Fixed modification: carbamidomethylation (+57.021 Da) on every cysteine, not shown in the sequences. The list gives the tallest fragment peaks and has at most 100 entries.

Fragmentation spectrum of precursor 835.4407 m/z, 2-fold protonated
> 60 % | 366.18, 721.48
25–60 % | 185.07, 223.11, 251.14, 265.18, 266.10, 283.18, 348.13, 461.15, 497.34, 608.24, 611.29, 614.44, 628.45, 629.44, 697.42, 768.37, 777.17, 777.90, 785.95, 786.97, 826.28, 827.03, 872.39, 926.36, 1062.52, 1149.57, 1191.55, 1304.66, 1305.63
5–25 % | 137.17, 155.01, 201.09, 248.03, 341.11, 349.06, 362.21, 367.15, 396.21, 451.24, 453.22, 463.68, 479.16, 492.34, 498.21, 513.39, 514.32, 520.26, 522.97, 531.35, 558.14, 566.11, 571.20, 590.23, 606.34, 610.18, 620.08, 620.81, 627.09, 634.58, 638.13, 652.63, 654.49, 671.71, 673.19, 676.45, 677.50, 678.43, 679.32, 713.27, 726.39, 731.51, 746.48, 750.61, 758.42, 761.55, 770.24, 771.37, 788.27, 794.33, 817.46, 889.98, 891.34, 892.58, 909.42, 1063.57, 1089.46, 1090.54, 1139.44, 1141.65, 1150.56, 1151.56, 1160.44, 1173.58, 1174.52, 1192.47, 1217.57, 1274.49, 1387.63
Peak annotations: 155.01 (y1 +K(+8)), 283.18 (y2 +Q), 396.21 (y3 +L), 497.34 (y4 +T), 697.42 (y6 +AE), 926.36 (y8 +ND), 463.68 (y8^2), 1062.52 (y9 +K(+8)), 1191.55 (y10 +E), 1304.66 (y11 +I), 721.48 (y12^2 +H), 366.18 (b3 +EVH), 479.16 (b4 +I), 608.24 (b5 +E), 1173.58 (b10), 1387.63 (b12 +TL), 265.18 (y2-H2O), 266.10 (y2-NH3), 909.42 (y8-NH3), 348.13 (b3-H2O), 461.15 (b4-H2O), 590.23 (b5-H2O), 726.39 (b6-H2O), 201.09 (a2), 451.24 (a4), 826.28 (prec-H2O^2), 367.15 (b3 13C), 498.21 (y4 13C), 1063.57 (y9 13C), 1192.47 (y10 13C), 1305.63 (y11 13C)
What it could be:
1) EVHIEK(+8)NDAETLQK(+8): 99%
PTMs: a heavy SILAC label on K6 and a heavy SILAC label on K14
Chemical formula: C58[13C]12H116N16[15N]4O26
Share of listed intensity explained: 40%
Bond coverage: 10 of 13
Precursor neutral mass: 1668.867 Da
Residues whose order the peaks leave open: E1-V2, N7-D8, A9-E10

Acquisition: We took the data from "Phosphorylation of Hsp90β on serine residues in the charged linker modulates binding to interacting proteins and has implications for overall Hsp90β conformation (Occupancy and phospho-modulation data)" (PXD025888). In terms of species, the sample is from Homo sapiens. Source instrument: Orbitrap Fusion. Fragment m/z values are accurate only to about 0.5.